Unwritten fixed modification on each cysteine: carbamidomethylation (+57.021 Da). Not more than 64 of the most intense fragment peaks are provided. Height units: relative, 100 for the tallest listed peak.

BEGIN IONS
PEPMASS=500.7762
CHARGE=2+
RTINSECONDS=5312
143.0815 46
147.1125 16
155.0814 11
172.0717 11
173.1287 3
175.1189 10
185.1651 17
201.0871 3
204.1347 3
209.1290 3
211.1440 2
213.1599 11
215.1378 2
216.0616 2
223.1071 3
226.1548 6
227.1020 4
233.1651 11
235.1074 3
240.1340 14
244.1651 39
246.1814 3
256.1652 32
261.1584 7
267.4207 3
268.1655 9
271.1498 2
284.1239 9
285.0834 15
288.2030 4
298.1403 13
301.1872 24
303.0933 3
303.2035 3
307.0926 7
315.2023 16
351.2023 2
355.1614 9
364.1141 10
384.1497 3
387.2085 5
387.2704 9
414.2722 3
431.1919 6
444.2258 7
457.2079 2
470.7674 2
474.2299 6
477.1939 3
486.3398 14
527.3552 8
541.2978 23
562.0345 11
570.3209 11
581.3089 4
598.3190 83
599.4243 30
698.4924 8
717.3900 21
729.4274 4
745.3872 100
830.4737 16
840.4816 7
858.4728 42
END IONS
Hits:
  [Carbamyl]-VLFGPEAPK (99%)
PTMs: carbamylation on the N-terminus; Formula: C47H73N11O13; Explained intensity: 58%; Cleavages seen: 7 of 8; Precursor neutral mass: 999.538 Da; Residues whose order the peaks leave open: P5-E6
Labelled peaks:
- b1, 143.08
- y1, 147.11
- GP internal, 155.08
- EA internal, 201.09
- y2-H2O, 226.15
- PE internal, 227.10
- LF-CO internal, 233.17
- y2, 244.17
- b2, 256.17
- LF internal, 261.16
- y5++, 271.15
- GPE internal, 284.12
- PEA internal, 298.14
- y3, 315.20
- GPEA internal, 355.16
- FGPE internal, 431.19
- y5, 541.30
- y6, 598.32
- y7, 745.39
- y8, 858.47

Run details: Source species: Homo sapiens. Conditions of this sample: strain: NB4; material: cells; medium: RPMI-1640; method: label-free nanoLC-MS/MS, Q Exactive, Top10 HCD. Enzyme used for proteolysis: trypsin. MS/MS fragmentation: HCD.